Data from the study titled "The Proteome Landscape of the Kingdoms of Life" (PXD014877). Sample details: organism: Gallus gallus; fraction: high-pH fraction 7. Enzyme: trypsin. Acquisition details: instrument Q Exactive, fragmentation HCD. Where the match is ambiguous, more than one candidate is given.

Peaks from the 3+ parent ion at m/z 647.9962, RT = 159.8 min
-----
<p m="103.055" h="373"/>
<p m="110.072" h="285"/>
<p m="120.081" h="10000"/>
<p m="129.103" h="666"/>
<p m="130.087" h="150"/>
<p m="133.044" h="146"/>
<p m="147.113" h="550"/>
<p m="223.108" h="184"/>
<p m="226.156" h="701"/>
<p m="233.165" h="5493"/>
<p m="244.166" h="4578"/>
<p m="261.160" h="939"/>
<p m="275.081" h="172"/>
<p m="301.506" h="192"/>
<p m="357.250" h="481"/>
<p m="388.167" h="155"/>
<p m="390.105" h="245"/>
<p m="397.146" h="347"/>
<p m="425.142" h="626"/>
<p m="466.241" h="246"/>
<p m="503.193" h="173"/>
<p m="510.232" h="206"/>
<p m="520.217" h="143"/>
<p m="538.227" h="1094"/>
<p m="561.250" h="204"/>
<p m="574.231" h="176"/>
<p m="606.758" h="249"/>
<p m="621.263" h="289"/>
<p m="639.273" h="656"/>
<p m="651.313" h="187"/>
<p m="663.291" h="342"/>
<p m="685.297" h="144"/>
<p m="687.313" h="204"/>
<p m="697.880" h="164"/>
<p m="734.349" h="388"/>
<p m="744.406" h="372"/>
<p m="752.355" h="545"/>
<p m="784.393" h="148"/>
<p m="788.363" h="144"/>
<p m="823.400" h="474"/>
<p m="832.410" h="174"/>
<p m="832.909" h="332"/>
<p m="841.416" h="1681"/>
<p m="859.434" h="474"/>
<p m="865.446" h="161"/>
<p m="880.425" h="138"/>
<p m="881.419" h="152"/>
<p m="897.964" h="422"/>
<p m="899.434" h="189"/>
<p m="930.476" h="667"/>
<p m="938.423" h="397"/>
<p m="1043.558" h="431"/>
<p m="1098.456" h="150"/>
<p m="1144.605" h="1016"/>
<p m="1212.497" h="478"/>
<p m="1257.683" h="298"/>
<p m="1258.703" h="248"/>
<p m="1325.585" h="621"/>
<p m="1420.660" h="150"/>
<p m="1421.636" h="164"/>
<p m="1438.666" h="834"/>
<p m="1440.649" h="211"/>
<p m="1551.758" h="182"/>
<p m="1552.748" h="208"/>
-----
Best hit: FLDGDHLTLADC(cam)NLLPK
Confidence: confident
Precursor mass error: +0.1 ppm; Explained intensity: 75%; Bond coverage: 12 of 16; Observed mass: 1940.967 Da
Fragment ions:
| m/z | ion |
|---|---|
| 147.113 | y1 |
| 244.166 | y2 |
| 357.250 | y3 |
| 744.406 | y6 |
| 859.434 | y7 |
| 930.476 | y8 |
| 1043.558 | y9 |
| 1144.605 | y10 |
| 1257.683 | y11 |
| 697.880 | y12++ |
| 841.416 | y15++ |
| 897.964 | y16++ |
| 261.160 | b2 |
| 685.297 | b6 |
| 899.434 | b8 |
| 129.103 | y1-H2O |
| 130.087 | y1-NH3 |
| 226.156 | y2-H2O |
| 832.410 | y15-H2O++ |
| 832.909 | y15-NH3++ |
| 881.419 | b8-H2O |
| 233.165 | a2 |
| 275.081 | C(cam)N internal |
| 388.167 | C(cam)NL internal |
| 390.105 | DC(cam)N internal |
| 425.142 | DGDH internal |
| 503.193 | DC(cam)NL internal |
| 110.072 | imm(H) |
| 120.081 | imm(F) |
| 133.044 | imm(C(cam)) |